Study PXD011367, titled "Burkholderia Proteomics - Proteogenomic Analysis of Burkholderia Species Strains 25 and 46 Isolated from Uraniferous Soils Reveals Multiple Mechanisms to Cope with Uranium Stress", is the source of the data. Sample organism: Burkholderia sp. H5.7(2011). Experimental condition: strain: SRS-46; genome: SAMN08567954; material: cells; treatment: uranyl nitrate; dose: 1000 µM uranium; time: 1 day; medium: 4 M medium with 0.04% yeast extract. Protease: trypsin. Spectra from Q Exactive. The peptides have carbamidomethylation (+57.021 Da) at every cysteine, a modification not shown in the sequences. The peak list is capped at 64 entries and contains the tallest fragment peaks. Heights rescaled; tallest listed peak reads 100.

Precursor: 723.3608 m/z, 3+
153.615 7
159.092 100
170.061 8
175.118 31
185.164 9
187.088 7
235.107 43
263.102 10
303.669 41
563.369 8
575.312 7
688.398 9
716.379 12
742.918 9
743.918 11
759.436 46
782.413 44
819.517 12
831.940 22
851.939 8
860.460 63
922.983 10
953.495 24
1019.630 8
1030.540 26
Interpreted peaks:
159.092: immonium W
175.118: y1
235.107: a2
263.102: b2
563.369: y4
716.379: y12-NH3++
782.413: y13++
819.517: y6
831.940: y14++
851.939: y15-NH3++
860.460: y15++
953.495: y16++
1019.630: y8
Candidate: DFWGVDQDADSLKQFIKR
Posterior probability: 90%
Runners-up: none in contention
Modified residues: none; Monoisotopic mass: 2167.0698 Da; Intensity explained: 67%; Cleavages seen: 8 of 17; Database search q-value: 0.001